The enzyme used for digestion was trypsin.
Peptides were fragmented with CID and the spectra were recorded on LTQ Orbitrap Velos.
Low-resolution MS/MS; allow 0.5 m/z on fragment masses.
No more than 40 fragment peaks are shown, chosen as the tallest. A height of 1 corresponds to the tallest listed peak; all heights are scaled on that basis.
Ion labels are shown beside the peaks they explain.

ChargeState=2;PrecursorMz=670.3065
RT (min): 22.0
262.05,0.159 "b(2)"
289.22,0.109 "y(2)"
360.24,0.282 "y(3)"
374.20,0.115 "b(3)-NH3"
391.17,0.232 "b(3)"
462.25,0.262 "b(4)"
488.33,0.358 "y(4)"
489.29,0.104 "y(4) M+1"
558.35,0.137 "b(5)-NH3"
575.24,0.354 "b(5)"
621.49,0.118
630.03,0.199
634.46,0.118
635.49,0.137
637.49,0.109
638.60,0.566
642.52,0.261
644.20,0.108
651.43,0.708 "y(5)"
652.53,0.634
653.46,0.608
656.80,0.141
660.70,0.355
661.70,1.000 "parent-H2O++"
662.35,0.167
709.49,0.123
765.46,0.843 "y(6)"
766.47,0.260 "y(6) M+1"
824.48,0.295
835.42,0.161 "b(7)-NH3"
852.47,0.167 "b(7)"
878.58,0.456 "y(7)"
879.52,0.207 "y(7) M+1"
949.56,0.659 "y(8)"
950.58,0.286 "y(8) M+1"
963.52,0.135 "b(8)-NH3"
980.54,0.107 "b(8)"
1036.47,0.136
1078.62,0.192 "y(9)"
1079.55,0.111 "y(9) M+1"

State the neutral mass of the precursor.
M = (m/z − 1.00728) × 2 = 1338.598 Da.

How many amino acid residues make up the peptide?
The peptide is 11 residues long.

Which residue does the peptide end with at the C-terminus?
R (arginine).

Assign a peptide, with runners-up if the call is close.
M[Oxidation]NEALNYQANR, 99%

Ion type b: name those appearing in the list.
b2, b3, b4, b5, b7 and b8.